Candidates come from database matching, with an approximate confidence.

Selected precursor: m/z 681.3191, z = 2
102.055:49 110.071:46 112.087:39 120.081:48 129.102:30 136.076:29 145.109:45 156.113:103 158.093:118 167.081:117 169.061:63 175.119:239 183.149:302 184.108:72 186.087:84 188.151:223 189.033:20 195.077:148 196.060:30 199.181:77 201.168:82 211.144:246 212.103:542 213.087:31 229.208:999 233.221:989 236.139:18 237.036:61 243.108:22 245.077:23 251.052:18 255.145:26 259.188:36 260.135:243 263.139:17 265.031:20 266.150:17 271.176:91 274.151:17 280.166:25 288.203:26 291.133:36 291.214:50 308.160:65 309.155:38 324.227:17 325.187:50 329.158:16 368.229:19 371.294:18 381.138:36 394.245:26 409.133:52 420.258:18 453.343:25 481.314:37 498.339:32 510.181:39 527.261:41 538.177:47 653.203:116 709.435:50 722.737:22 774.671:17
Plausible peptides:
  [+144.1021]-DC[+45.9877]EDPNPLIR (confidence 0.99)
Modified residues: an iTRAQ 4-plex tag on the N-terminus and methylthio (MMTS) blocking on C2
Chemical formula: C53[13C]3H92N15[15N]O19S2
Precursor error: -0.0 ppm
Bond coverage: 7 of 9
Identified fragments:
Imm-E: 102.055
Imm-R-NH3: 112.087
tag ion: 145.109
y1-NH3: 158.093
y1: 175.119
b1: 260.135
y2-NH3: 271.176
y2: 288.203
a2: 381.138
b2: 409.133
y4-NH3: 481.314
y4: 498.339
a3: 510.181
b3: 538.177
b4: 653.203
y6: 709.435

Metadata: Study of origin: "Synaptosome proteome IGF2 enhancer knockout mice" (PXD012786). The material is from Mus musculus. Enzyme: trypsin. For these measurements the instrument was Q Exactive.